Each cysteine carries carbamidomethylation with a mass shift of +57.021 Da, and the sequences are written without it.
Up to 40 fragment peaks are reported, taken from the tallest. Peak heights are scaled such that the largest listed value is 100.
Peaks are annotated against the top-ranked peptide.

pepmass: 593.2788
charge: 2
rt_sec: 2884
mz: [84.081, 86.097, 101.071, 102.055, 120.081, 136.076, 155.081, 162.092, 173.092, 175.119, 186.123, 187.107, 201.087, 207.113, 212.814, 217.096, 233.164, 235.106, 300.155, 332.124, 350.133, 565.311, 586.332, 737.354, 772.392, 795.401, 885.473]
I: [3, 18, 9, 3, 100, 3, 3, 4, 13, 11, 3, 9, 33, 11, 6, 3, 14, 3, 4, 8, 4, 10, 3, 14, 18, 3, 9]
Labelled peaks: 175.119 is y1 +R, 565.311 is y4 +YQV, 737.354 is y6 +GD, 235.106 is b2 +FS, 350.133 is b3 +D, 217.096 is b2-H2O, 332.124 is b3-H2O, 207.113 is a2, 101.071 is Imm-Q, 120.081 is Imm-F, 136.076 is Imm-Y
Ranked matches:
- FSDVGDYQVR, 0.99
Elemental formula: C52H76N14O18 | Matched intensity: 55% | Bonds covered: 5 of 9 | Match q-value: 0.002

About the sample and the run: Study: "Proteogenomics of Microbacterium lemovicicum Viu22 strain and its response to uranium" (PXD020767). In terms of species, the sample is from Microbacterium sp. LEw-1055. Enzyme: trypsin. Instrument of acquisition: Q Exactive HF.